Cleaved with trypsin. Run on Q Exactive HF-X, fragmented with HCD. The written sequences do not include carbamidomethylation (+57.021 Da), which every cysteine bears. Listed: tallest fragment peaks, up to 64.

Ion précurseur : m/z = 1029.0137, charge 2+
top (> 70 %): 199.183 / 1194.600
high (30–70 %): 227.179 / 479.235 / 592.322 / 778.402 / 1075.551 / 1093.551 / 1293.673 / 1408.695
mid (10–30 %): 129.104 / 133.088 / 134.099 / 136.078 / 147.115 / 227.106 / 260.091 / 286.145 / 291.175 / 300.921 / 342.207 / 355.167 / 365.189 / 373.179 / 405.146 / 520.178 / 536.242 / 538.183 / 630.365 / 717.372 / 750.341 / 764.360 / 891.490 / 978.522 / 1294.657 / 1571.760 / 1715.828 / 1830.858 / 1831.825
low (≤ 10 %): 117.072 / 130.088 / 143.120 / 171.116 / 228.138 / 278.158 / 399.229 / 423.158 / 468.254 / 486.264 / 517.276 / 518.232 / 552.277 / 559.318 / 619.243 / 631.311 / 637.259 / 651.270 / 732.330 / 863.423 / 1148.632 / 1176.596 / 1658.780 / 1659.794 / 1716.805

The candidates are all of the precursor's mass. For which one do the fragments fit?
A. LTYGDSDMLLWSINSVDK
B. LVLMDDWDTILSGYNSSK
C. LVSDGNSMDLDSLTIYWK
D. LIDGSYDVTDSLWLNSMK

D (LIDGSYDVTDSLWLNSMK).

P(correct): 99%
Annotated peaks:
- 129.104: y1-18
- 130.088: y1-17
- 136.078: immonium Y
- 147.115: y1
- 199.183: a2
- 227.179: b2
- 228.138: internal LN
- 260.091: internal DGS
- 278.158: y2
- 286.145: internal IDG
- 342.207: b3
- 365.189: y3
- 373.179: internal IDGS
- 399.229: b4
- 423.158: internal DGSY
- 468.254: b5-18
- 479.235: y4
- 486.264: b5
- 592.322: y5
- 631.311: b6-18
- 764.360: b7
- 778.402: y6
- 863.423: b8
- 891.490: y7
- 978.522: y8
- 1075.551: y9-18
- 1093.551: y9
- 1176.596: y10-18
- 1194.600: y10
- 1293.673: y11
- 1408.695: y12
- 1571.760: y13
- 1658.780: y14
- 1659.794: y14 iso1
- 1715.828: y15
- 1830.858: y16